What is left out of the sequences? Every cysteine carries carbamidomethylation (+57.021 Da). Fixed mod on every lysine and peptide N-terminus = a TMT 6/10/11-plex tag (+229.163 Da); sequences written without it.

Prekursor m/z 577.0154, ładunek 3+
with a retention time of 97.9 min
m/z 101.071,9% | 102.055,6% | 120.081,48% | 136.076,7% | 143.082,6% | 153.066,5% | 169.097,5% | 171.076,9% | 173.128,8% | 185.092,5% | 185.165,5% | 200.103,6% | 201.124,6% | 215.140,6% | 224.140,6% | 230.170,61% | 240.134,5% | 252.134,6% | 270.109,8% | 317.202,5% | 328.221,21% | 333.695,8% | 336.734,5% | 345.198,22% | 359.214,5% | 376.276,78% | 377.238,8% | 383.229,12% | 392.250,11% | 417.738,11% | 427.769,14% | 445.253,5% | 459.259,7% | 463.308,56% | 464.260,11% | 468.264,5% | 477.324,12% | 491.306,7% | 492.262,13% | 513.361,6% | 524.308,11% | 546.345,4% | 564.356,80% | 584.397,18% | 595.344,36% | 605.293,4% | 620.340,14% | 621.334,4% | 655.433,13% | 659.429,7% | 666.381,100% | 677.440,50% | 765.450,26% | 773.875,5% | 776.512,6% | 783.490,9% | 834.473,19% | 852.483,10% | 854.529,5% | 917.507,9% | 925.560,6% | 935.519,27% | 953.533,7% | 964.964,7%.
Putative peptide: FFAAVSTVLTSK
Reliability: confident
Other contenders: none close
Elemental formula: C76[13C]8H135N15[15N]2O21
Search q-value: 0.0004
Precursor neutral mass: 1728.024 Da
Ions assigned: 120.081 [F immonium] | 143.082 [internal AA] | 173.128 [internal TV-CO] | 201.124 [internal TV] | 215.140 [internal LT] | 230.170 [tag ion] | 376.276 [y1] | 377.238 [b1] | 463.308 [y2] | 524.308 [b2] | 546.345 [y3-H2O] | 564.356 [y3] | 595.344 [b3] | 659.429 [y4-H2O] | 666.381 [b4] | 677.440 [y4] | 765.450 [b5] | 776.512 [y5] | 834.473 [b6-H2O] | 852.483 [b6] | 935.519 [b7-H2O] | 953.533 [b7]

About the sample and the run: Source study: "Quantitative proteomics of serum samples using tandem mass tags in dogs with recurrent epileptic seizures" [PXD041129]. Sampled organism(s): Canis lupus. The protein sample was treated with trypsin for digestion. Measurements were performed with Q Exactive as the instrument.